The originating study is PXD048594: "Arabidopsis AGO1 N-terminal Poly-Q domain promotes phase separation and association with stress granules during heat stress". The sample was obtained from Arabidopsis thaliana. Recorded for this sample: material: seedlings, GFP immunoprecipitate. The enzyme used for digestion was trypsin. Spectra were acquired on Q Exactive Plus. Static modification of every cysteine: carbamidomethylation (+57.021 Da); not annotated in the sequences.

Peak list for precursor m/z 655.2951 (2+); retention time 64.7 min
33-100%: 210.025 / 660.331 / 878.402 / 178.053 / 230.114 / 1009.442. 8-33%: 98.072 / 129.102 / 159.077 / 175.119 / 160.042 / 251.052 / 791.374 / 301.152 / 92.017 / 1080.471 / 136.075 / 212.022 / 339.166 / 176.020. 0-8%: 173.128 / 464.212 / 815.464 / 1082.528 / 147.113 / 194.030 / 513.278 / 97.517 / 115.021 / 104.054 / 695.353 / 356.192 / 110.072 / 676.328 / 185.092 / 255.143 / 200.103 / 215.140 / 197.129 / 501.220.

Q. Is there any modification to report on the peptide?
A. No, nothing to report.

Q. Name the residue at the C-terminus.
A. Arginine (R).

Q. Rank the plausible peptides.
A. TGAAMSMPVSSDR 99%

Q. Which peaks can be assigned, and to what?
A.
175.119  y1
464.212  y4
660.331  y6
791.374  y7
878.402  y8
1009.442  y9
1080.471  y10
159.077  b2
230.114  b3
301.152  b4
501.220  b6-H2O
197.129  int PV
200.103  int GAA
104.054  imm M

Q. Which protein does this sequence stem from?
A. SNW/SKI-interacting protein (SKIP, O80653), residues 347 to 359 (shared; other genes: 2).